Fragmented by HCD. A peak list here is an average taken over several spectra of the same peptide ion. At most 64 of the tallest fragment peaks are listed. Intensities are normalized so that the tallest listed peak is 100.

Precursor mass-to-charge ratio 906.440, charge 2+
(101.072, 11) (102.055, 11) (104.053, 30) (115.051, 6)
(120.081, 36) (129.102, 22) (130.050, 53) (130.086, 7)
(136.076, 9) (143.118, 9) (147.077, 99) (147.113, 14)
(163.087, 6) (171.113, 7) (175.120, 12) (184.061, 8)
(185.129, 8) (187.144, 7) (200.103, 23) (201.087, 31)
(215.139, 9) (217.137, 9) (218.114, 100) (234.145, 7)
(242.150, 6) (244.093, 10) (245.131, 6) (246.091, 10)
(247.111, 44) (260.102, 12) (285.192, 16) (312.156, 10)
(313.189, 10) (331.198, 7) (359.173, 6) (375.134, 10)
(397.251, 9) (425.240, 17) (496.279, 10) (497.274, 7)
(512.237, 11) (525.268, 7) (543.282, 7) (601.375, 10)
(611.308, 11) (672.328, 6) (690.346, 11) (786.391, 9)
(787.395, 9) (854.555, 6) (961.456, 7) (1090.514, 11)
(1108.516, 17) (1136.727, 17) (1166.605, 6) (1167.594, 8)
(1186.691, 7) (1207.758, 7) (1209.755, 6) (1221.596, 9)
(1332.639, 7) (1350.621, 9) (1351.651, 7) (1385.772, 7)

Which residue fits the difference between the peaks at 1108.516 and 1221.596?
The residue matching the gap of 113.080 is leucine or isoleucine (L/I), residue mass 113.084.

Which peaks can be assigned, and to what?
147.077 -> y1; 218.114 -> y2; 331.198 -> y3; 200.103 -> b3; 313.189 -> b4; 543.282 -> b6; 690.346 -> b7; 1108.516 -> b11; 1221.596 -> b12; 130.050 -> y1-NH3; 201.087 -> y2-NH3; 525.268 -> b6-H2O; 961.456 -> b10-H2O; 1090.514 -> b11-H2O; 1332.639 -> b13-H2O; 285.192 -> a4; 143.118 -> internal GI-CO; 171.113 -> internal GI; 185.129 -> internal IA; 187.144 -> internal IT-CO; 215.139 -> internal IT; 217.137 -> internal MI-CO; 242.150 -> internal AGI; 245.131 -> internal MI; 101.072 -> immonium Q; 102.055 -> immonium E; 104.053 -> immonium M; 120.081 -> immonium F

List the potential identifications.
AAGITEFSTTELEMIAQ
Posterior probability: 99%

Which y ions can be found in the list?
y1, y2 and y3.

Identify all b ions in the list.
b3, b4, b6, b7, b11 and b12.

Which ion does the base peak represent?
It is y2 at m/z 218.114: the last 2 residues (AQ), charge 1+.